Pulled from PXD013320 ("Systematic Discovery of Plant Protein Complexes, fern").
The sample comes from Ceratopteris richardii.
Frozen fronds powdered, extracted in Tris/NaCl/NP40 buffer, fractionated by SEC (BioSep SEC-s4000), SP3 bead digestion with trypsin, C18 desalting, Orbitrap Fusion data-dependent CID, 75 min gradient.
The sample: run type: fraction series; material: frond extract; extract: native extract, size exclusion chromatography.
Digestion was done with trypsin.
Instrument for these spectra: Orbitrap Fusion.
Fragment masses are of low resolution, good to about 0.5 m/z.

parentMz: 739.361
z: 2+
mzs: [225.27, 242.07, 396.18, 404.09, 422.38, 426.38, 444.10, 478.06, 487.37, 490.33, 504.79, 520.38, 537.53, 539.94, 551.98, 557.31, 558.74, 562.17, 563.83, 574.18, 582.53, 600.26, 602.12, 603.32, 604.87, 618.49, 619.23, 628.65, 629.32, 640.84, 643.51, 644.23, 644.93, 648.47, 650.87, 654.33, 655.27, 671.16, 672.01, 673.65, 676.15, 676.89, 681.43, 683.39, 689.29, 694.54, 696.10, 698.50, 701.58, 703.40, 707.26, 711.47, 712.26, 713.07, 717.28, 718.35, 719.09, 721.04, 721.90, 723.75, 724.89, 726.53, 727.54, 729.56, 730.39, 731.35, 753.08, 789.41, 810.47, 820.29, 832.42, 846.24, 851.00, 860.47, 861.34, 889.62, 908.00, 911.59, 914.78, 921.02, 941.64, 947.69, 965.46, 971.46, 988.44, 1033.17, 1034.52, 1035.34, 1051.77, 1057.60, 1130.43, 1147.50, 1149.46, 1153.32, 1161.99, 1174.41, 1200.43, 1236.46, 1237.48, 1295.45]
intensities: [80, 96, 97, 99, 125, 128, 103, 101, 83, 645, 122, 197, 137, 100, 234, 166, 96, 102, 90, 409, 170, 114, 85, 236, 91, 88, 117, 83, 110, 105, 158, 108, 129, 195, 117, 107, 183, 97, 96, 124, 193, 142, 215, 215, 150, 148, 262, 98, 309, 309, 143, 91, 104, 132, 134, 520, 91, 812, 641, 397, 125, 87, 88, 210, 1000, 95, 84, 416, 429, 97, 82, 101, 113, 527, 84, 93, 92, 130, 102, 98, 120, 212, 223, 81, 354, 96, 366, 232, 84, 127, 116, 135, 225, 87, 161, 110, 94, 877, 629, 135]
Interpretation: IQSDSSAADISVER (0.99)
Mods: none
Chemical formula: C59H100N18O26
Theoretical neutral mass: 1476.7056 Da
Intensity explained: 34%
Backbone bonds with an ion: 8 of 13
Source protein: DEP domain-containing protein (KP509_11G054000, A0A8T2TT26)
Residues: 53-66
Neutral mass: 1476.707 Da
Explained peaks:
mz,ion
242.07,b2
444.10,b4
490.33,y4
600.26,b6-18
603.32,y5
689.29,b7
718.35,y6
730.39,prec-18(2+)
789.41,y7
860.47,y8
861.34,y8 iso1
971.46,b10-17
988.44,b10
1034.52,y10
1035.34,y10 iso1
1149.46,y11
1236.46,y12
1237.48,y12 iso1